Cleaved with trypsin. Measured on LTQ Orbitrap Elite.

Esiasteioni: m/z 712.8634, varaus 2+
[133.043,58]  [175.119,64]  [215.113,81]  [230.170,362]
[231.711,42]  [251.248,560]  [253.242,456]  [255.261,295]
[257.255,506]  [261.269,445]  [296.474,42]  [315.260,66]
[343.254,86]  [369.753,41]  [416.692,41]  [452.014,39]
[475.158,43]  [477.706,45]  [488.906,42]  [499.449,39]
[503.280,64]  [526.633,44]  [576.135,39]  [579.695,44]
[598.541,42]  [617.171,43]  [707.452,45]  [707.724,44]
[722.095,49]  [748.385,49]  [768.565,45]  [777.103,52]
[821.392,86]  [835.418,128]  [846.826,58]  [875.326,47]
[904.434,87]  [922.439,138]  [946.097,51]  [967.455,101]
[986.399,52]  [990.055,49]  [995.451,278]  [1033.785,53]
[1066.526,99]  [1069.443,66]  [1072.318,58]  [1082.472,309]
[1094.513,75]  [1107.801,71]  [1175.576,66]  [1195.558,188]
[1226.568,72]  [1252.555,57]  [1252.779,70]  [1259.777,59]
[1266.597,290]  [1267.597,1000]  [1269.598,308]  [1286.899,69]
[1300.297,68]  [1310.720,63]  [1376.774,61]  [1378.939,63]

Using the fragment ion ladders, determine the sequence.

The precursor m/z of 712.8634 at charge 2+ translates to a neutral mass of 1423.712 Da.

y ladder (C-terminus first), start = water + proton (19.018):
y1 175.119: +156.101 = R
y ion 821.392: +646.273 = an open gap
y ion 922.439: +101.047 = T
y ion 1082.472: +160.033 = C(+57.02)
The last y ion falls 342.25 short of MH+, which corresponds to L/I with the terminal +229.16

b series, N-terminal residue first, counted from a proton (1.007):
b1 343.254: +342.247 = L/I with the terminal +229.16
b2 503.280: +160.026 = C(+57.02)
b ion 748.385: +245.105 = an open gap
b ion 835.418: +87.033 = S
b ion 995.451: +160.033 = C(+57.02)
b ion 1094.513: +99.062 = V
Delta mass, final b ion to full peptide (MH+ minus water): 312.20 = possibly R + R

From b 748.385, y 821.392 and the neutral mass: 144.05 = a gap (could be G + S, in either order)
From b 1094.513, y 175.119 and the neutral mass: 156.09 = a gap (could be R, or G + V, in either order)

From these steps alone: (tmt)-LC(cam)T(144.05 Da)SC(cam)V(156.09 Da)R. Each L may be isoleucine.

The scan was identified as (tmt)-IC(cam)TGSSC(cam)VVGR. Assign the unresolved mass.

144.05 Da is GS, whose residues add up to 144.053.
156.09 Da is VG, whose residues add up to 156.090.
Calculated mass 1423.711 Da; observed 1423.712 Da.

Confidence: 0.99
Ions assigned:
* 230.170 = tag ion
* 1082.472 = y10
* 995.451 = b7
* 922.439 = y9
* 835.418 = b6
* 967.455 = a7
* 1066.526 = a8
* 904.434 = y9-H2O
* 821.392 = y8
* 343.254 = b1
* 215.113 = y2-NH3
* 1094.513 = b8
* 315.260 = a1
* 1175.576 = b9-H2O
* 503.280 = b2
* 175.119 = y1
* 133.043 = imm C(cam)
* 748.385 = b5